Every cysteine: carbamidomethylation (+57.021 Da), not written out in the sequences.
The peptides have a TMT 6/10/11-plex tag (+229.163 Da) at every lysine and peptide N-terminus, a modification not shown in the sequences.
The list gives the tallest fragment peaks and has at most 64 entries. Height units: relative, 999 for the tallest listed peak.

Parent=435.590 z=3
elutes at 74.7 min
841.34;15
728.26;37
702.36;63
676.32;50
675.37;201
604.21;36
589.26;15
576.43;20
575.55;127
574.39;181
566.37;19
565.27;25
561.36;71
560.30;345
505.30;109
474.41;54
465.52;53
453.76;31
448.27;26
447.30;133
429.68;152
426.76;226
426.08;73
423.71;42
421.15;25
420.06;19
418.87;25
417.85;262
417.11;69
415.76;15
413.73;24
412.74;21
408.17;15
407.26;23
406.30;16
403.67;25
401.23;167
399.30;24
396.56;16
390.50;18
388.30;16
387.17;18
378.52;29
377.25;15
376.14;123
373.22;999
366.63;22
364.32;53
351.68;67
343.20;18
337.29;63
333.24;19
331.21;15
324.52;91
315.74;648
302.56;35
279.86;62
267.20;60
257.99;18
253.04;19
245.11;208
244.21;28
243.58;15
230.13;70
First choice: ENSAAVQK
Probability: 95%
Calculated mass: 1303.7502 Da; Intensity explained: 48%; Bond coverage: 5 of 7; Observed mass: 1303.748 Da; Order taken from the database: E1-S3
Interpreted peaks: y1 376.14, y5²⁺ 373.22, b3 560.30, b4²⁺ 315.74, b5 702.36, b5²⁺ 351.68, b6²⁺ 401.23, prec-H2O³⁺ 429.68, y1 isotope 377.25, b3 isotope 561.36

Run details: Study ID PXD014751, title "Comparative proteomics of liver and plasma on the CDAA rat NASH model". The sample was obtained from Rattus norvegicus. The sample: strain: Han Wistar (RjHan:WI); time: 12 weeks on diet; diet: CDAA and CSAA animals mixed in one TMT plex. The digestion used trypsin. The instrument in this experiment was Orbitrap Fusion Lumos; ions were fragmented by CID. Fragment m/z values are accurate only to about 0.5.